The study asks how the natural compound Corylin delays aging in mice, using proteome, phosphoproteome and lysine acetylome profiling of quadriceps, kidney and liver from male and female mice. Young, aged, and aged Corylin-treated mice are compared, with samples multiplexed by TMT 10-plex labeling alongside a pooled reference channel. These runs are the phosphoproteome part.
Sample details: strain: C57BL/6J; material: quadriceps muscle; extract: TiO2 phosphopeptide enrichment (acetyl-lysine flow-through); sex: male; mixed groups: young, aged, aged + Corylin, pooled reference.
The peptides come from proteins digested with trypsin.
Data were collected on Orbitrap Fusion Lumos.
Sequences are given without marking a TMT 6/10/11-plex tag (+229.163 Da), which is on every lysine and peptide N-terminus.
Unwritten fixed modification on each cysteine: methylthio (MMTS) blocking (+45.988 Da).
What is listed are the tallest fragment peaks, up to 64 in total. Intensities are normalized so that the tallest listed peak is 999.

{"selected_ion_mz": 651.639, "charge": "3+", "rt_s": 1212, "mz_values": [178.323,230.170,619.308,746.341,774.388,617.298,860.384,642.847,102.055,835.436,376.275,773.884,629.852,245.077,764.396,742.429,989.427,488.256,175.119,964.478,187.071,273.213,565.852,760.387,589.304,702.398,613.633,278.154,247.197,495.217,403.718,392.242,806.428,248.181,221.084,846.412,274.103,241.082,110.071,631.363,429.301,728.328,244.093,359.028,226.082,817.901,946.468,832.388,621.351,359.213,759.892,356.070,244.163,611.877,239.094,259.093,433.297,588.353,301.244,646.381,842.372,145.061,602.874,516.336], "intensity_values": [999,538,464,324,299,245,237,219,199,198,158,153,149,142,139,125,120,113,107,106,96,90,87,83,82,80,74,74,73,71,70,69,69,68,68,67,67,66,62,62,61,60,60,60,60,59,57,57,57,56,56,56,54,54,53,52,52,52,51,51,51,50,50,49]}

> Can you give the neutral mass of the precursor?
1951.895 Da, where the mass equals 3 times (m/z − 1.00728).

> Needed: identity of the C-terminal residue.
Residue: aspartate (D).

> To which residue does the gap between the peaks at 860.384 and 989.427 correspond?
The peaks are 129.043 apart, matching glutamate (E) with residue mass 129.043.

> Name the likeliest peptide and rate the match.
EQ(+0.98)EENEEAKSGED
Estimated probability: 99%

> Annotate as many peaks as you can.
102.055	Imm-E
230.170	tag ion
245.077	y2-H2O
274.103	internal SGE
359.213	b1
488.256	b2
516.336	internal AKS
589.304	a3
617.298	b3
631.363	internal KSGE
728.328	b4-H2O
746.341	b4
764.396	y5
773.884	b9++
832.388	a5
835.436	y6
842.372	b5-H2O
860.384	b5
946.468	y7-H2O
964.478	y7
989.427	b6

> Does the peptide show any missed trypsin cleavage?
1 altogether: after K9.

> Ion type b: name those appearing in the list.
b1, b2, b3, b4, b5, b6 and b9.